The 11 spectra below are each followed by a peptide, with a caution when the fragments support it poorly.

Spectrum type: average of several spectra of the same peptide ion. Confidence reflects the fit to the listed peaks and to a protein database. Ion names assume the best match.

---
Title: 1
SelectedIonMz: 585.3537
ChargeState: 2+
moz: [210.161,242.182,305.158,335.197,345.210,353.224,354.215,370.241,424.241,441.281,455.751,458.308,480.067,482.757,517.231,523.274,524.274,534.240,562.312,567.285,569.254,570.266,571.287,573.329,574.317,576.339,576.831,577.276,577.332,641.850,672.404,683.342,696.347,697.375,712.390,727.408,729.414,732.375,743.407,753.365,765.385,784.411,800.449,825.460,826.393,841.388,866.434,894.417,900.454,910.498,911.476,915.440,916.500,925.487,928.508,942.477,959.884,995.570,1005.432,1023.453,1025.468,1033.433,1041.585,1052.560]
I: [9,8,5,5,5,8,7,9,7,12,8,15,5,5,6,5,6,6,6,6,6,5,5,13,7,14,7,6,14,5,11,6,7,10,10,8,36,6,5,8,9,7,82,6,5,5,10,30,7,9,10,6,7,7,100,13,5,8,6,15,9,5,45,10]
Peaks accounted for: 458.308 y4, 573.329 y5 +D, 672.404 y6 +V, 729.414 y7 +G, 800.449 y8 +A, 928.508 y9 +Q, 1041.585 y10 +L, 242.182 b2 +KL, 370.241 b3 +Q, 441.281 b4 +A, 712.390 b7 +GVD, 825.460 b8 +L, 995.570 b10 +VA, 910.498 y9-H2O, 911.476 y9-NH3, 455.751 y9-H2O²⁺, 424.241 b4-NH3, 576.339 p-H2O²⁺, 576.831 p-NH3²⁺
Proposed sequence: KLQAGVDLVAR
Posterior probability: 99%
Close rivals: -
Modified residues: none | Cleavages seen: 9 of 10

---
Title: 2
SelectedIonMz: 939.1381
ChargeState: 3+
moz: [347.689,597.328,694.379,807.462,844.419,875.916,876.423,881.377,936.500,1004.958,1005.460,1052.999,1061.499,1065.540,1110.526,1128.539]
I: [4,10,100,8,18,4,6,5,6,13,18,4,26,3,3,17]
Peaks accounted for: 597.328 y5, 694.379 y6 +P, 347.689 y6²⁺, 807.462 y7 +L, 936.500 y8 +E, 1065.540 y9 +E, 844.419 y15²⁺, 1128.539 b12, 875.916 b18²⁺, 1004.958 b20²⁺ +EE, 1061.499 b21²⁺ +L, 1110.526 b12-H2O, 876.423 b18²⁺ M+1, 1005.460 b20²⁺ M+1
Proposed sequence: KLEEAAAASDAAPPVEEAEELPPPEVR
Posterior probability: 60%
Close rivals: -

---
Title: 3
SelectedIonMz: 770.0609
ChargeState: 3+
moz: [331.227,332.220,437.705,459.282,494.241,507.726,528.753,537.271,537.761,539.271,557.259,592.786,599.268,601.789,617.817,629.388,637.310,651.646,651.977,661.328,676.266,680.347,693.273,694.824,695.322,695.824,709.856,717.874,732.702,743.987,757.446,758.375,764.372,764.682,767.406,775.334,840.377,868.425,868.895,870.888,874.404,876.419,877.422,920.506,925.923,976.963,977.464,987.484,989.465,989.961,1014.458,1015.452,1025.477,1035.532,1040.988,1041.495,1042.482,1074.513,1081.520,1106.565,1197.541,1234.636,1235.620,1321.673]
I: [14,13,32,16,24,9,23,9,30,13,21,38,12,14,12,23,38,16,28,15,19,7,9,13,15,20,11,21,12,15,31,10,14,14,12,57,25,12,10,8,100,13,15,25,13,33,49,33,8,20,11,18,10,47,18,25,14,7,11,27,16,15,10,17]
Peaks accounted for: 331.227 y3 +AIK, 459.282 y4 +Q, 629.388 y6 +GL, 757.446 y7 +Q, 920.506 y8 +Y, 1035.532 y9 +D, 1106.565 y10 +A, 1234.636 y11 +Q, 617.817 y11²⁺, 1321.673 y12 +S, 661.328 y12²⁺, 717.874 y13²⁺ +I, 767.406 y14²⁺ +V, 676.266 b7, 775.334 b8 +V, 874.404 b9 +V, 437.705 b9²⁺, 987.484 b10 +I, 494.241 b10²⁺, 1074.513 b11 +S, 537.761 b11²⁺, 601.789 b12²⁺ +Q, 637.310 b13²⁺ +A, 694.824 b14²⁺ +D, 840.377 b16²⁺ +YQ, 868.895 b17²⁺ +G, 989.465 b19²⁺ +LQ, 1081.520 b21²⁺ +AI, 528.753 b11-H2O²⁺, 592.786 b12-H2O²⁺, 764.372 p-NH3³⁺, 695.322 b14²⁺ M+1, 695.824 b14²⁺ M+2, 1235.620 y11 M+1
Proposed sequence: HHATGDGVVISQADYQGLQAIK
Posterior probability: 99%
Close rivals: -
Modified residues: none | Cleavages seen: 14 of 21

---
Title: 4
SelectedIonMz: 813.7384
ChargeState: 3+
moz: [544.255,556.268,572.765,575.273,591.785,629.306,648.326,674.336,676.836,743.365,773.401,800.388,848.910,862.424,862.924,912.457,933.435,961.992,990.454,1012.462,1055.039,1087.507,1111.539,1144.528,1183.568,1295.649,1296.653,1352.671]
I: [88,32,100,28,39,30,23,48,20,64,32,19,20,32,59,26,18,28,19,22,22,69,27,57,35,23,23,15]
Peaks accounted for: 575.273 y5, 674.336 y6 +V, 773.401 y7 +V, 933.435 y8 +C[Carbamidomethyl], 990.454 y9 +G, 1087.507 y10 +P, 544.255 y10²⁺, 1144.528 y11 +G, 572.765 y11²⁺, 629.306 y12²⁺ +I, 848.910 y17²⁺, 961.992 y19²⁺ +LI, 743.365 b7, 800.388 b8 +G, 1012.462 b10 +PD, 1111.539 b11 +V, 1295.649 b13 +AI, 1352.671 b14 +G, 1296.653 b13 M+1
Proposed sequence: IGEGC[Carbamidomethyl]LIGPDVAIGPGC[Carbamidomethyl]VVEDGVR
Posterior probability: 99%
Close rivals: -
Modified residues: carbamidomethylation on C5 and carbamidomethylation on C17 | Cleavages seen: 13 of 23

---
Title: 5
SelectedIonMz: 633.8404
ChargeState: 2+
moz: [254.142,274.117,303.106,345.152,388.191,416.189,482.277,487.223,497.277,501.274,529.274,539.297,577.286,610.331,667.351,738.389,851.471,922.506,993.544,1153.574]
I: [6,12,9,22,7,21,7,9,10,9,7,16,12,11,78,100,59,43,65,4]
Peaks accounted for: 482.277 y4, 539.297 y5 +G, 610.331 y6 +A, 667.351 y7 +G, 738.389 y8 +A, 851.471 y9 +L, 922.506 y10 +A, 993.544 y11 +A, 497.277 y11²⁺, 1153.574 y12 +C[Carbamidomethyl], 577.286 y12²⁺, 274.117 b2 +LC[Carbamidomethyl], 345.152 b3 +A, 416.189 b4 +A, 529.274 b5 +L, 388.191 a4, 501.274 a5, 303.106 C[Carbamidomethyl]AA internal
Proposed sequence: LC[Carbamidomethyl]AALAGAGHAVR
Posterior probability: 99%
Close rivals: -
Modified residues: carbamidomethylation on C2 | Cleavages seen: 9 of 12

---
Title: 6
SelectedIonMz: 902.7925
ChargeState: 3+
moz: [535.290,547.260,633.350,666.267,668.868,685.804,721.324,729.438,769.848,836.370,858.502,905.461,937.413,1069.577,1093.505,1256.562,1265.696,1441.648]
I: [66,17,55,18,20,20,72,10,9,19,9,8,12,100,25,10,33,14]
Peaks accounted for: 729.438 y7, 1069.577 y10 +PDQ, 535.290 y10²⁺, 1265.696 y12 +PV, 633.350 y12²⁺, 668.868 y13²⁺ +A, 666.267 b6, 836.370 b8 +GL, 937.413 b9 +T, 1093.505 b11 +GV, 1256.562 b12 +Y, 1441.648 b14 +NA
Proposed sequence: LGFGC[Carbamidomethyl]MGLTGVYNAPVPDQAGIDIIK
Posterior probability: 90%
Close rivals: -
Modified residues: carbamidomethylation on C5 | Cleavages seen: 9 of 25

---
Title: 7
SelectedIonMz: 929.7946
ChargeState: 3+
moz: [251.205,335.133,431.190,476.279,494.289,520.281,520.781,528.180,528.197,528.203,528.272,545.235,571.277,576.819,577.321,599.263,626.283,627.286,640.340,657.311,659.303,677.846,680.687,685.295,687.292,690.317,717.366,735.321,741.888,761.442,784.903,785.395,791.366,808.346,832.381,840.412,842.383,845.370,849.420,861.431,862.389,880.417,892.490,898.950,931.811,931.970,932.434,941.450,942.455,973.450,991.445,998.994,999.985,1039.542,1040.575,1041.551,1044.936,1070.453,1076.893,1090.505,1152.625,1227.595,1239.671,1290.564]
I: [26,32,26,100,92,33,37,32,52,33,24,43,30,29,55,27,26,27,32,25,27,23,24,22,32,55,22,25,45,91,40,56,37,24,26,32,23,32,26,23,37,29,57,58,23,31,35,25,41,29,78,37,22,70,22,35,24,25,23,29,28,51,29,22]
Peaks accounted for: 335.133 y3 +NAM, 690.317 y6 +QNL, 791.366 y7 +T, 862.389 y8 +A, 991.445 y9 +E, 1090.505 y10 +V, 494.289 b5, 761.442 b8 +PGI, 892.490 b9 +M, 1039.542 b10 +F, 1152.625 b11 +L, 1239.671 b12 +S, 431.190 y4-NH3, 545.235 y5-NH3, 845.370 y8-NH3, 973.450 y9-H2O, 476.279 b5-H2O
Proposed sequence: IPPSVPGIMFLSGGQSEVEATQNLNAM
Posterior probability: 90%
Close rivals: -
Modified residues: none | Cleavages seen: 12 of 26

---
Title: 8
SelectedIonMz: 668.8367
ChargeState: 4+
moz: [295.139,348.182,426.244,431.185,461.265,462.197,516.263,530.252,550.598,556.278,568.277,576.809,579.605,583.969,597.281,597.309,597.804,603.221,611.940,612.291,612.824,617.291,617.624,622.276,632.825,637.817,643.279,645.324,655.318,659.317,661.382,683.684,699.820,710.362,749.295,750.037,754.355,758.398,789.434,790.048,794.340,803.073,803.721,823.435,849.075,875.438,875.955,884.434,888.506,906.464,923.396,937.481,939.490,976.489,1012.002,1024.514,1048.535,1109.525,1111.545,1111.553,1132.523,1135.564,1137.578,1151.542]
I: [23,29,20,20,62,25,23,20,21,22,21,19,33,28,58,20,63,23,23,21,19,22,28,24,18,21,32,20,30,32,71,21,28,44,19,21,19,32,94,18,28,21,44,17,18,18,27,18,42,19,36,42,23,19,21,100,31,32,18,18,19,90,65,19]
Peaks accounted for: 597.281 y5, 710.362 y6 +L, 823.435 y7 +L, 937.481 y8 +N, 1024.514 y9 +S, 1137.578 y10 +L, 637.817 y11²⁺ +H, 758.398 y14²⁺ +GAL, 875.438 y16²⁺ +PH, 583.969 y16³⁺, 803.073 y22³⁺, 794.340 b7, 923.396 b8 +E, 462.197 b8²⁺, 643.279 b12²⁺, 699.820 b13²⁺ +L, 617.291 b17³⁺, 790.048 b21³⁺, 1111.545 b20-NH3²⁺, 617.624 b17³⁺ M+1
Proposed sequence: KHC[Carbamidomethyl]PEAAEPHGALHLSNLLYEASK
Posterior probability: 99%
Close rivals: -
Modified residues: carbamidomethylation on C3 | Cleavages seen: 13 of 23

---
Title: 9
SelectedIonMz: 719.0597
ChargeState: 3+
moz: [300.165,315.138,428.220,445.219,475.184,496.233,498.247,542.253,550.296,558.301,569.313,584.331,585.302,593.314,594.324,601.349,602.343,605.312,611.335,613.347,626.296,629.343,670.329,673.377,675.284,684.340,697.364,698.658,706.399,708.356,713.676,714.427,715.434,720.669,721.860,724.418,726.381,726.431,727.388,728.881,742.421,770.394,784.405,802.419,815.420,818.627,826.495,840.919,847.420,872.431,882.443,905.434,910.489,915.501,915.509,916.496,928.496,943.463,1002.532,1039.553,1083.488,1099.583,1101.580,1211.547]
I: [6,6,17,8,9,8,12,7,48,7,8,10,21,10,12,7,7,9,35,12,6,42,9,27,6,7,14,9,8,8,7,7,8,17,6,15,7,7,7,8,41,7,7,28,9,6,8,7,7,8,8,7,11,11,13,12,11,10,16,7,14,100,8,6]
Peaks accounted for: 602.343 y6, 673.377 y7 +A, 802.419 y8 +E, 915.509 y9 +L, 1002.532 y10 +S, 1099.583 y11 +P, 550.296 y11²⁺, 629.343 b6, 742.421 b7 +L, 928.496 b8 +W, 584.331 y6-H2O, 784.405 y8-H2O, 605.312 y12-H2O²⁺, 498.247 b5-H2O, 611.335 b6-H2O, 724.418 b7-H2O, 910.489 b8-H2O, 601.349 a6, 714.427 a7, 300.165 LW internal, 315.138 WQ internal, 428.220 LWQ internal, 445.219 ETTI internal
Proposed sequence: LAETTILWQPSLEAEALAAK
Posterior probability: 90%
Close rivals: -
Modified residues: none | Cleavages seen: 9 of 19 | Source protein: Glutamine synthetase, chloroplastic (GLN2, P25462) | Residues: 398-417 | Taxon: Zea mays

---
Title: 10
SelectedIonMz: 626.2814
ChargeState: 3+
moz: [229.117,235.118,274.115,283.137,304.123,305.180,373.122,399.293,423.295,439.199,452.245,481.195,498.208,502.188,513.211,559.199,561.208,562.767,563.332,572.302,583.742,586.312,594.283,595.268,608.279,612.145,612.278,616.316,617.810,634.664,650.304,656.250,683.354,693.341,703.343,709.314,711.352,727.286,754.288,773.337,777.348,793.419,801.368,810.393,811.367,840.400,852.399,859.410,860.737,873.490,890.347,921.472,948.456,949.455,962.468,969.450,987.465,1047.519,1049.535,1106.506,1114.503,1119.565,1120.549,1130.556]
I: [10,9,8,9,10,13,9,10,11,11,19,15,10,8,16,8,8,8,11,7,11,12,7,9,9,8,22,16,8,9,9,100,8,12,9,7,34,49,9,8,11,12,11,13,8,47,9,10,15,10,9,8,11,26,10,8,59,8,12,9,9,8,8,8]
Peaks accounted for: 373.122 y3 +C[Carbamidomethyl]GH, 559.199 y4 +W, 656.250 y5 +P, 727.286 y6 +A, 890.347 y7 +Y, 583.742 y9²⁺ +EF, 235.118 b2 +HP, 513.211 b4 +FM, 612.278 b5 +V, 711.352 b6 +V, 840.400 b7 +E, 987.465 b8 +F, 594.283 b5-H2O, 693.341 b6-H2O, 969.450 b8-H2O, 683.354 a6, 229.117 VE internal, 703.343 PFMVVE internal
Proposed sequence: HPFMVVEFYAPWC[Carbamidomethyl]GH
Posterior probability: 99%
Close rivals: -
Modified residues: carbamidomethylation on C13 | Cleavages seen: 10 of 14 | Source protein: Protein disulfide-isomerase (PDI, P52588) | Residues: 51-65 | Taxon: Zea mays

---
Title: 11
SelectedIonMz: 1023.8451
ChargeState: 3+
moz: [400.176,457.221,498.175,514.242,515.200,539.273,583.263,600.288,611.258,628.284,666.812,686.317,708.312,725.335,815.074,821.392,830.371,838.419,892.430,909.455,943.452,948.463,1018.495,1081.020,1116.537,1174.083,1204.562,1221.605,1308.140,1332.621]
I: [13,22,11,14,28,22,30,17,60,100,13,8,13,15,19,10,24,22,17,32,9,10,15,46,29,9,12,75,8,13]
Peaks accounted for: 686.317 y5, 830.371 y7 +GS, 943.452 y8 +I, 1204.562 y11 +GGF, 1332.621 y13 +GA, 666.812 y13²⁺, 1081.020 y20²⁺, 1116.537 y21²⁺ +A, 1221.605 y23²⁺ +PI, 457.221 b4, 514.242 b5 +G, 628.284 b6 +N, 725.335 b7 +P, 838.419 b8 +I, 909.455 b9 +A, 611.258 b6-NH3, 708.312 b7-NH3, 821.392 b8-NH3, 892.430 b9-NH3, 600.288 a6, 400.176 LDGN internal
Proposed sequence: LDLDGNPIAPLTIC[Carbamidomethyl]MIGAGGFIGSHLC[Carbamidomethyl]EK
Posterior probability: 90%
Close rivals: -
Modified residues: carbamidomethylation on C14 and carbamidomethylation on C27 | Cleavages seen: 11 of 28

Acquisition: The origin of the sample is Zea mays. Fragmentation was done with CID.